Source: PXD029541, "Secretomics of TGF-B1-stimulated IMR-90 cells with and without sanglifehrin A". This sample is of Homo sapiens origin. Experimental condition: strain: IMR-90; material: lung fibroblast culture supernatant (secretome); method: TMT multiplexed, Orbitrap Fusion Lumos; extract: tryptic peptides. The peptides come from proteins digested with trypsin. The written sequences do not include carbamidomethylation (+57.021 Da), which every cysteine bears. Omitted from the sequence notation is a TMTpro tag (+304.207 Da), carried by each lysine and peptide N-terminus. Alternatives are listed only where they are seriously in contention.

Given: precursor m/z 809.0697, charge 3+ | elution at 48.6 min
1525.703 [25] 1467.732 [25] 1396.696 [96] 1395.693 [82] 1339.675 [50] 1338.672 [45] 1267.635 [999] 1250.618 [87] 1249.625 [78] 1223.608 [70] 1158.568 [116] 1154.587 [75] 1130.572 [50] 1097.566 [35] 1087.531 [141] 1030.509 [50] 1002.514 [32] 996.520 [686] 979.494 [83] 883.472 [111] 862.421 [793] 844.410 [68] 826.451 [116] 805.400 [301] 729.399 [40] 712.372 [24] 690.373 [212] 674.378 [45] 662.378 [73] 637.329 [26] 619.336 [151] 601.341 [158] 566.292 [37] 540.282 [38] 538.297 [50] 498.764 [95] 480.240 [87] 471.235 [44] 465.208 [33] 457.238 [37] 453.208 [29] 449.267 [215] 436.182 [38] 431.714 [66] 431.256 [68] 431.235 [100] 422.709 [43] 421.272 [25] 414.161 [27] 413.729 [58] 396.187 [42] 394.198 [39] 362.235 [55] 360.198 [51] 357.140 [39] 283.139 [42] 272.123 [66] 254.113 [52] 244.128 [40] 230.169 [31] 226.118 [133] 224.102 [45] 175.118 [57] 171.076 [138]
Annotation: y1 +R 175.118, y3 +GQ 360.198, y4 +A 431.235, y6 +GI 601.341, y7 +Q 729.399, y8 +P 826.451, y8++ 413.729, y9 +G 883.472, y10 +P[+15.9949] 996.520, y10++ 498.764, y11 +T 1097.566, y12 +G 1154.587, y13 +P[+15.9949] 1267.635, y14 +A 1338.672, y15 +G 1395.693, b1 +G 362.235, b2 +S 449.267, b4 +P[+15.9949]G 619.336, b5 +A 690.373, b6 +D 805.400, b7 +G 862.421, b9 +PA 1030.509, b10 +G 1087.531, b11 +A 1158.568, y7-NH3 712.372, y10-NH3 979.494, y11-H2O++ 540.282, y13-H2O 1249.625, y13-NH3 1250.618, b2-H2O 431.256, b7-H2O 844.410, a2 421.272, a5 662.378, a9 1002.514, a11 1130.572, int(P[+15.9949]G) 171.076, int(PQ) 226.118, int(P[+15.9949]GT-H2O) 254.113, int(P[+15.9949]GT) 272.123, int(GPQ) 283.139, int(P[+15.9949]GAD) 357.140, int(P[+15.9949]GPQ) 396.187, int(P[+15.9949]GADG) 414.161, int(P[+15.9949]GPQG) 453.208, int(P[+15.9949]GPQGI) 566.292, y14 M+1 1339.675, y15 M+1 1396.696
Putative peptide: GSP[+15.9949]GADGPAGAP[+15.9949]GTP[+15.9949]GPQGIAGQR (likely)
Neutral mass: 2424.187 Da